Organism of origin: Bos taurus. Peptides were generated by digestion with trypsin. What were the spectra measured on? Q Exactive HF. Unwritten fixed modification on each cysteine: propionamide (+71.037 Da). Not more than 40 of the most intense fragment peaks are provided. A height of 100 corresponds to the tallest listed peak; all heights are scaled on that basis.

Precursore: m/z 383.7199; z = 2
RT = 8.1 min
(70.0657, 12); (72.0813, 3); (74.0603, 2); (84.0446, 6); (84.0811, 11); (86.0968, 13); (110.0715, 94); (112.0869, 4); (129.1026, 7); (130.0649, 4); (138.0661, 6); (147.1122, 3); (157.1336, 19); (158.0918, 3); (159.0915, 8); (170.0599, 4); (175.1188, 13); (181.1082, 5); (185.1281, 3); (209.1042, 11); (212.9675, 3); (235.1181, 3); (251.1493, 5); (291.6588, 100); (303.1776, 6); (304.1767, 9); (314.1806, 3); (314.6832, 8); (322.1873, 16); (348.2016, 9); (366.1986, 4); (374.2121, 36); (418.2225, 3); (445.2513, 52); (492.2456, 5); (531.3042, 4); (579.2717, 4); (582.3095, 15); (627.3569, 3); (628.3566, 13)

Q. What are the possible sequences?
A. ALHAAGAR
Confidence in the match: 99%

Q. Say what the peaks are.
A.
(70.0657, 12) none; (72.0813, 3) none; (74.0603, 2) none; (84.0446, 6) none; (84.0811, 11) none; (86.0968, 13) imm L/I; (110.0715, 94) imm H; (112.0869, 4) imm R-NH3; (129.1026, 7) none; (130.0649, 4) none; (138.0661, 6) none; (147.1122, 3) none; (157.1336, 19) a2; (158.0918, 3) y1-NH3; (159.0915, 8) none; (170.0599, 4) none; (175.1188, 13) y1; (181.1082, 5) HA-CO internal; (185.1281, 3) b2; (209.1042, 11) HA internal; (212.9675, 3) none; (235.1181, 3) none; (251.1493, 5) LH internal; (291.6588, 100) y6++; (303.1776, 6) y3; (304.1767, 9) b3-H2O; (314.1806, 3) none; (314.6832, 8) none; (322.1873, 16) b3; (348.2016, 9) y7++; (366.1986, 4) none; (374.2121, 36) y4; (418.2225, 3) none; (445.2513, 52) y5; (492.2456, 5) none; (531.3042, 4) none; (579.2717, 4) none; (582.3095, 15) y6; (627.3569, 3) none; (628.3566, 13) none

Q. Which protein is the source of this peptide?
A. L-xylulose reductase (DCXR, Q1JP75), residues 26 to 33.

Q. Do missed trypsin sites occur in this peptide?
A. None present.

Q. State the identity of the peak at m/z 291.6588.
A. The ion y6++ gives the peak at m/z 291.6588; it corresponds to the last 6 residues (HAAGAR), charge 2+.